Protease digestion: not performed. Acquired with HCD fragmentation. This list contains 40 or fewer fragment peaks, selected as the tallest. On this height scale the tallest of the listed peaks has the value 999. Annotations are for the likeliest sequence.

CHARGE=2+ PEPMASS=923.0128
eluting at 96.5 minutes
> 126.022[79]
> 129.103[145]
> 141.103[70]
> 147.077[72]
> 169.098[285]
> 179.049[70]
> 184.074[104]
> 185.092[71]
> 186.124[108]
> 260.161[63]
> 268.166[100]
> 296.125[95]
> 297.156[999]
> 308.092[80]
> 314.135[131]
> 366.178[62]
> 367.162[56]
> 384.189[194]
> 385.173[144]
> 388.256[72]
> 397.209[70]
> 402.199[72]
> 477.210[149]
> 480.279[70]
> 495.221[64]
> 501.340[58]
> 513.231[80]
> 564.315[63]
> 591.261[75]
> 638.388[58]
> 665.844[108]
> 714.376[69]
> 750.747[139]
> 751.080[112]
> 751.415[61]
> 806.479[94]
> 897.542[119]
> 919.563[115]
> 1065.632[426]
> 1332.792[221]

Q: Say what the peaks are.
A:
147.077: y1
260.161: y2
388.256: y3
501.340: y4
897.542: y8
1065.632: y10
1332.792: y13
314.135: b3
385.173: b4
513.231: b5
296.125: b3-H2O
367.162: b4-H2O
495.221: b5-H2O
268.166: internal PAV
297.156: internal PAQ
384.189: internal SPAQ
397.209: internal PLAD
564.315: internal PAQPAV
638.388: internal PLADLK

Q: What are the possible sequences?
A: (ac)-SSPAQPAVPAPLADLKIQ
Estimated probability: 99%

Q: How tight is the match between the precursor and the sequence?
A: Computed m/z 923.0095, giving +3.6 ppm error.